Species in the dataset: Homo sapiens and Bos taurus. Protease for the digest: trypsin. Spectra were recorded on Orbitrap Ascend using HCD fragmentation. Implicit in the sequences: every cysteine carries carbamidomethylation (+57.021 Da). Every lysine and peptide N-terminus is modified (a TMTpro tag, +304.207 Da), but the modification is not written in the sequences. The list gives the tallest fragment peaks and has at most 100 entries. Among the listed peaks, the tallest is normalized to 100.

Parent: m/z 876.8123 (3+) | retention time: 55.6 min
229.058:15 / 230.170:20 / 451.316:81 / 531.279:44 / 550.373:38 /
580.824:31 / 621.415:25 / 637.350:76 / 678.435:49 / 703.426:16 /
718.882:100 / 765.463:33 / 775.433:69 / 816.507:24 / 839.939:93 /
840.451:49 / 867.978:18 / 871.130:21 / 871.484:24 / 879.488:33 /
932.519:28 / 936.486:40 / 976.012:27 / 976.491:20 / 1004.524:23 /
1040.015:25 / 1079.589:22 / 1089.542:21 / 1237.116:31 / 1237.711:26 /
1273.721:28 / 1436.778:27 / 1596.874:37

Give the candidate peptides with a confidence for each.
ERVEAGDVIYIEANSGAVK - near certain

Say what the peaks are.
451.32 y1; 531.28 b7^2+; 580.82 b8^2+; 621.42 y3; 637.35 b9^2+; 678.44 y4; 718.88 b10^2+; 765.46 y5; 775.43 b11^2+; 839.94 b12^2+; 871.13 precursor-NH3^3+; 871.48 b5-H2O; 976.01 b15^2+; 1004.52 b16^2+; 1040.02 b17^2+; 1079.59 y8; 1273.72 b9; 1436.78 b10

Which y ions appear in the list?
y1, y3, y4, y5 and y8.

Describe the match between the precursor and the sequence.
Compared with the calculated m/z (876.8211), the error amounts to -10.1 ppm.